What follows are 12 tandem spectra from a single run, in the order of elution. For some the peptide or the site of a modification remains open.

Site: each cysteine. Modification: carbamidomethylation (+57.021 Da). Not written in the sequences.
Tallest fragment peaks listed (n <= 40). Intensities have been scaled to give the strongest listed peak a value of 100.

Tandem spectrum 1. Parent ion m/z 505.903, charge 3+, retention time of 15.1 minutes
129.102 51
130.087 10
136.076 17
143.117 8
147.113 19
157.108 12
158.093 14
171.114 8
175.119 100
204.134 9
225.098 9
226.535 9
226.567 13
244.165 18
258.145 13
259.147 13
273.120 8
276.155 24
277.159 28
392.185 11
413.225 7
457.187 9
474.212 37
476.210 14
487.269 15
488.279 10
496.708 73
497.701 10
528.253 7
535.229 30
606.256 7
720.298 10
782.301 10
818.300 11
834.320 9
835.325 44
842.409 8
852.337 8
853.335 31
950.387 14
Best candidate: SHYSGTGGQLDTHR 75%
Ions assigned:
| m/z | ion |
|---|---|
| 175.12 | y1+ +R |
| 413.23 | y3+ +TH |
| 528.25 | y4+ +D |
| 225.10 | b2+ +SH |
| 157.11 | y1-H2O+ |
| 158.09 | y1-NH3+ |
| 457.19 | b4-H2O+ |
| 273.12 | internal GTGG |
| 136.08 | imm. Y |

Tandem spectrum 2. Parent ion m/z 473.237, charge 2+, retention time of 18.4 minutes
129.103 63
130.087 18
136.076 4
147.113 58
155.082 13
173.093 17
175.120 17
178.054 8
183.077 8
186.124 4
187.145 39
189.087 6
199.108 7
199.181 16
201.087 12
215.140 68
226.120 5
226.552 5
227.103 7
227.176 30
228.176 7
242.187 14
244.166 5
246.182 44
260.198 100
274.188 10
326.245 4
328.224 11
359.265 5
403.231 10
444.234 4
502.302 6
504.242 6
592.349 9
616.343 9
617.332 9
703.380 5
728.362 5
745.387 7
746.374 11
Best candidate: EAENVEVR 90%
Intensity explained: 15%; Specificity: one end was not made by the enzyme
Ions assigned:
| m/z | ion |
|---|---|
| 175.12 | y1+ +R |
| 274.19 | y2+ +V |
| 403.23 | y3+ +E |
| 502.30 | y4+ +V |
| 616.34 | y5+ +N |
| 745.39 | y6+ +E |
| 201.09 | b2+ +EA |
| 728.36 | y6-NH3+ |
| 183.08 | b2-H2O+ |
| 173.09 | a2+ |

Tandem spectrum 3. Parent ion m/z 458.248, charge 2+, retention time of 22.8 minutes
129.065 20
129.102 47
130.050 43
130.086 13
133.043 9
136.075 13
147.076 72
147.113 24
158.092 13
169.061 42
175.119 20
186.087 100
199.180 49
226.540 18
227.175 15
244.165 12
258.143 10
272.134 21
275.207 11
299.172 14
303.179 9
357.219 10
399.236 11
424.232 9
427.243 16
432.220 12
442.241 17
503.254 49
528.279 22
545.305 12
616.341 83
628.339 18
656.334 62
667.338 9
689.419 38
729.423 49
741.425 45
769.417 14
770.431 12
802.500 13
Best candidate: RLEEQIQ 90%
Intensity explained: 29%; Specificity: one end was not made by the enzyme
Ions assigned:
| m/z | ion |
|---|---|
| 147.08 | y1+ +Q |
| 399.24 | b3+ +RLE |
| 528.28 | b4+ +E |
| 656.33 | b5+ +Q |
| 769.42 | b6+ +I |
| 129.07 | y1-H2O+ |
| 130.05 | y1-NH3+ |
| 628.34 | a5+ |
| 741.43 | a6+ |

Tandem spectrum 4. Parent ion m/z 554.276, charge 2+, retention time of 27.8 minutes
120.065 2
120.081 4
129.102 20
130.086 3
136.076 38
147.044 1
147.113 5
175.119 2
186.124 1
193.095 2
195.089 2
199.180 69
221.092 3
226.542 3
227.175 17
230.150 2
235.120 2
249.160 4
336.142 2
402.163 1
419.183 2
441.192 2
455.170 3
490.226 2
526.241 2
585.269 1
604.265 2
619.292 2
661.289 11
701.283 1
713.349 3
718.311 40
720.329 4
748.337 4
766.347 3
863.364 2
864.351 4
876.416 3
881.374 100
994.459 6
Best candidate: LIYGGNARED 99%
Intensity explained: 79%; Specificity: one end was not made by the enzyme
Ions assigned:
| m/z | ion |
|---|---|
| 490.23 | y4+ |
| 604.27 | y5+ +N |
| 661.29 | y6+ +G |
| 718.31 | y7+ +G |
| 881.37 | y8+ +Y |
| 441.19 | y8++ |
| 994.46 | y9+ +I |
| 227.18 | b2+ +LI |
| 402.16 | y3-NH3+ |
| 701.28 | y7-NH3+ |
| 863.36 | y8-H2O+ |
| 864.35 | y8-NH3+ |
| 199.18 | a2+ |
| 193.10 | internal YG-CO |
| 221.09 | internal YG |
| 136.08 | imm. Y |

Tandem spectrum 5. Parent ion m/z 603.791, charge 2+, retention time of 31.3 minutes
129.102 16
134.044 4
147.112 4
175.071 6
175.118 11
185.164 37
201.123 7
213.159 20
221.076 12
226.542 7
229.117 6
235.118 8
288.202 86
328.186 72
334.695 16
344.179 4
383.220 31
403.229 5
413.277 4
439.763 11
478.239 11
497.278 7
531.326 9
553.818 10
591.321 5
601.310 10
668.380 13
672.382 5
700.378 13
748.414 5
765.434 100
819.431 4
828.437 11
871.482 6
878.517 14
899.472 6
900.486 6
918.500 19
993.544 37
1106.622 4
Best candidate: MRELAVQASSD 85%
Intensity explained: 10%; Specificity: one end was not made by the enzyme
Ions assigned:
| m/z | ion |
|---|---|
| 134.04 | y1+ +D |
| 221.08 | y2+ +S |
| 601.31 | b5+ |
| 700.38 | b6+ +V |
| 828.44 | b7+ +Q |
| 899.47 | b8+ +A |
| 672.38 | a6+ |
| 871.48 | a8+ |

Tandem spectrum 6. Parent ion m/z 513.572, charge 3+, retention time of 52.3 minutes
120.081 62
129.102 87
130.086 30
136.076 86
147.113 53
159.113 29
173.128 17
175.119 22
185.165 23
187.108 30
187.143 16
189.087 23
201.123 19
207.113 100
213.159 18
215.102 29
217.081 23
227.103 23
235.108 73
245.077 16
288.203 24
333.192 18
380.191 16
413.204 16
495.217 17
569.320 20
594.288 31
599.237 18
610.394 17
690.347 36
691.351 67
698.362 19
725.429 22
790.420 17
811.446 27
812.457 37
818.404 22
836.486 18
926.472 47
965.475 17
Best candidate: LSEDEFYEHIEK 85%
Intensity explained: 32%; Specificity: one end was not made by the enzyme
Ions assigned:
| m/z | ion |
|---|---|
| 147.11 | y1+ +K |
| 818.40 | y6+ |
| 965.48 | y7+ +F |
| 201.12 | b2+ +LS |
| 129.10 | y1-H2O+ |
| 130.09 | y1-NH3+ |
| 173.13 | a2+ |
| 380.19 | internal EHI |
| 120.08 | imm. F |
| 136.08 | imm. Y |

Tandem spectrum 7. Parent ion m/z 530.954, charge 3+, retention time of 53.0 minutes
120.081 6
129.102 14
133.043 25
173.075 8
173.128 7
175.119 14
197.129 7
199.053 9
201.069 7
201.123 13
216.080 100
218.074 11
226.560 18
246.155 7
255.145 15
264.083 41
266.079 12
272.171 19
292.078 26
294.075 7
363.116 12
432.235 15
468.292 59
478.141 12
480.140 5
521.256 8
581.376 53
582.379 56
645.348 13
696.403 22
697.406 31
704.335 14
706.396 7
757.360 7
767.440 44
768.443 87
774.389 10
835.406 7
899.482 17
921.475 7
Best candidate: QIDISLSQTSGKWK 60%
Ions assigned:
| m/z | ion |
|---|---|
| 706.40 | y6+ |
| 921.48 | y8+ +SQ |
| 129.10 | y1-H2O+ |

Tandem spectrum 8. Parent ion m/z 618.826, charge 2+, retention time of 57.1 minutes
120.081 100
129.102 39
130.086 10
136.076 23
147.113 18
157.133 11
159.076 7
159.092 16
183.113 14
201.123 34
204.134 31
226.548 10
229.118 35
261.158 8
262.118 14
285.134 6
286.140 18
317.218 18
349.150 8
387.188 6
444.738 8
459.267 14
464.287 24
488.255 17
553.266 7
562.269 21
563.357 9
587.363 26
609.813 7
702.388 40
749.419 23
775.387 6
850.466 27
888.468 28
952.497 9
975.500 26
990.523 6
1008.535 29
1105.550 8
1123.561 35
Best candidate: IDGTTGEVFLGK 99%
Intensity explained: 61%; Specificity: one end was not made by the enzyme
Ions assigned:
| m/z | ion |
|---|---|
| 147.11 | y1+ +K |
| 204.13 | y2+ +G |
| 317.22 | y3+ +L |
| 464.29 | y4+ +F |
| 563.36 | y5+ +V |
| 749.42 | y7+ +GE |
| 850.47 | y8+ +T |
| 1008.54 | y10+ +GT |
| 1123.56 | y11+ +D |
| 229.12 | b2+ +ID |
| 286.14 | b3+ +G |
| 387.19 | b4+ +T |
| 129.10 | y1-H2O+ |
| 130.09 | y1-NH3+ |
| 990.52 | y10-H2O+ |
| 1105.55 | y11-H2O+ |
| 201.12 | a2+ |
| 159.08 | internal GT |
| 261.16 | internal FL |
| 120.08 | imm. F |

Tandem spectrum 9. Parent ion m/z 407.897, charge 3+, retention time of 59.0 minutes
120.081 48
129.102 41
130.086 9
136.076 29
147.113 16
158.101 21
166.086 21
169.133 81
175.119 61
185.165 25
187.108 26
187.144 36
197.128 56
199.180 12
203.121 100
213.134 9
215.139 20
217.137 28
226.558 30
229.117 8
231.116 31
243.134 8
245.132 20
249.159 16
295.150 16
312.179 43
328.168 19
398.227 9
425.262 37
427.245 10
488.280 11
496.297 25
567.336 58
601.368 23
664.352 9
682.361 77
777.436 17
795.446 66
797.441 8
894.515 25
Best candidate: T(-18.01)IMVLDAAIHR 85%
Intensity explained: 66%
Ions assigned:
| m/z | ion |
|---|---|
| 175.12 | y1+ +R |
| 312.18 | y2+ +H |
| 425.26 | y3+ +I |
| 213.13 | y3++ |
| 496.30 | y4+ +A |
| 567.34 | y5+ +A |
| 682.36 | y6+ +D |
| 795.45 | y7+ +L |
| 398.23 | y7++ |
| 894.52 | y8+ +V |
| 197.13 | b2+ +T(-18.01)I |
| 328.17 | b3+ +M |
| 295.15 | y2-NH3+ |
| 664.35 | y6-H2O+ |
| 777.44 | y7-H2O+ |
| 169.13 | a2+ |
| 203.12 | internal MV-CO |
| 217.14 | internal IM-CO |
| 229.12 | internal LD |
| 231.12 | internal MV |
| 245.13 | internal IM |

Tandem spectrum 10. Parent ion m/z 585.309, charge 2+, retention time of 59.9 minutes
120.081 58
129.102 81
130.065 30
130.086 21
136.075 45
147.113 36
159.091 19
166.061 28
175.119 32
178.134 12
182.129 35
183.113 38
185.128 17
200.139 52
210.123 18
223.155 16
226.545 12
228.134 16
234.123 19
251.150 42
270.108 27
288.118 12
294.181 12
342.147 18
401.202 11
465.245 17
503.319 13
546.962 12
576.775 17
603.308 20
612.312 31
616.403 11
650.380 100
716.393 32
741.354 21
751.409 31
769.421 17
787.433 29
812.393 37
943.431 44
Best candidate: none found

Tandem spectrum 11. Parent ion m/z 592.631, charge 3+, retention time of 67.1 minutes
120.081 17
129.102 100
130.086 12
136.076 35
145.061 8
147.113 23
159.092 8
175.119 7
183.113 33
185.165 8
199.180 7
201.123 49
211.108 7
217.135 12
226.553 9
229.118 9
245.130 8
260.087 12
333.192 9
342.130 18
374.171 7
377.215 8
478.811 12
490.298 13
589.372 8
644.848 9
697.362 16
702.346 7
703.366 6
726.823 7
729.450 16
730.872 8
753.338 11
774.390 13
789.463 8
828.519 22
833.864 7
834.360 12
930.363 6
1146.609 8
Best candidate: EVSGDAADEIKNLTWK 90%
Intensity explained: 46%; Specificity: one end was not made by the enzyme
Ions assigned:
| m/z | ion |
|---|---|
| 147.11 | y1+ +K |
| 333.19 | y2+ +W |
| 789.46 | y6+ |
| 1146.61 | y9+ +DEI |
| 644.85 | y11++ +AA |
| 730.87 | y13++ +GD |
| 774.39 | y14++ +S |
| 229.12 | b2+ +EV |
| 129.10 | y1-H2O+ |
| 130.09 | y1-NH3+ |
| 211.11 | b2-H2O+ |
| 201.12 | a2+ |
| 260.09 | internal SGD |
| 159.09 | imm. W |

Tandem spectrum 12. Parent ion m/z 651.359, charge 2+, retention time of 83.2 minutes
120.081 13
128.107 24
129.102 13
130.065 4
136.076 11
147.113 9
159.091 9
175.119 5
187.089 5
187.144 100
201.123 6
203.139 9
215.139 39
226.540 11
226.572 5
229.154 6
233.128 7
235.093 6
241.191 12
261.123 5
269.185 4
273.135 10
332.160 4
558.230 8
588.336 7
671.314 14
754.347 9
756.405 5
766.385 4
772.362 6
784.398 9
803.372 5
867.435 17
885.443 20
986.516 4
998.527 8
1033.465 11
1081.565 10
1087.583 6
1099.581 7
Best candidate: TIIGTFHDITLA 70%
Ions assigned:
| m/z | ion |
|---|---|
| 203.14 | y2+ +LA |
| 1087.58 | y10+ |
| 215.14 | b2+ +TI |
| 885.44 | b8+ |
| 998.53 | b9+ +I |
| 1099.58 | b10+ +T |
| 867.44 | b8-H2O+ |
| 1081.57 | b10-H2O+ |
| 187.14 | a2+ |
| 120.08 | imm. F |

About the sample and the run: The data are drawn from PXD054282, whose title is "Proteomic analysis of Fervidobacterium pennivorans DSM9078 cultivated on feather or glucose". Material from Fervidobacterium pennivorans DSM 9078 was analysed. The sample: strain: DSM 9078; genome: CP003260. Proteolysis: trypsin. The data come from Orbitrap Exploris 480.